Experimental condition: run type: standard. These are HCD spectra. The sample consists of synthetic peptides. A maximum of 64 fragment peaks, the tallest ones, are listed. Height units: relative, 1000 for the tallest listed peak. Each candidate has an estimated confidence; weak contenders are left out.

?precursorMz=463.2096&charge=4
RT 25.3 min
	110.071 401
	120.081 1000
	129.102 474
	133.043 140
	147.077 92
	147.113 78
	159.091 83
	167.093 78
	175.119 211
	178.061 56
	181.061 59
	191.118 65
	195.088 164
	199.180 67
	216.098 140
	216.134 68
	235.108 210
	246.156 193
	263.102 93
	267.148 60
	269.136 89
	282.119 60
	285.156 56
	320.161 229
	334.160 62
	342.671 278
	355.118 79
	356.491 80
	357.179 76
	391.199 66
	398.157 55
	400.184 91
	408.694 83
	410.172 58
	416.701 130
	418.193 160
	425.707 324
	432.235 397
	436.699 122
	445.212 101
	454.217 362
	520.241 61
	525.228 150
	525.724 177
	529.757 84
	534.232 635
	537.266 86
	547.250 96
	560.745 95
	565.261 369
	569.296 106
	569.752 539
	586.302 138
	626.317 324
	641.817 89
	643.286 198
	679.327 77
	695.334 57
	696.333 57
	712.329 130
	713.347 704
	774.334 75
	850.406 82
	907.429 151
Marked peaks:
- immonium F, 120.081
- y6+, 713.347
- y9++, 534.232
- y10++, 569.752
- immonium H, 110.071
- y3+, 432.235
- b5+, 565.261
- y8++, 454.217
- y7++, 425.707
- y5+, 626.317
- y1+, 175.119
- int(DF-CO), 235.108
- y11++, 643.286
- y2+, 246.156
- y9-NH3++, 525.724
- int(GH), 195.088
- b4+, 418.193
- y8+, 907.429
- y9-H2O++, 525.228
- immonium C(cam), 133.043
- y7-H2O++, 416.701
- b6+, 712.329
- y4+, 569.296
- y8-H2O++, 445.212
- b5-H2O+, 547.250
- y10-H2O++, 560.745
- int(DF), 263.102
- a2+, 147.077
- b4-H2O+, 400.184
- a5+, 537.266
- immonium W, 159.091
- y7+, 850.406
- y9+++, 356.491
- int(C[Carbamidomethyl]GH), 355.118
- int(GH-CO), 167.093
- y6++, 357.179
- y13++, 774.334
- int(SK), 216.134
- int(KDF), 391.199
- int(GHS), 282.119
- int(DFF), 410.172
- y6-H2O+, 695.334
Sequences that fit:
1. SSKDFFAC[Carbamidomethyl]GHSGHWAR (prob. 99%)
Mods: carbamidomethylation on C8
Formula: C81H112N26O23S
Theoretical neutral mass: 1848.8114 Da
Precursor mass error: -1.2 ppm
Bond coverage: 13 of 15
Precursor neutral mass: 1848.809 Da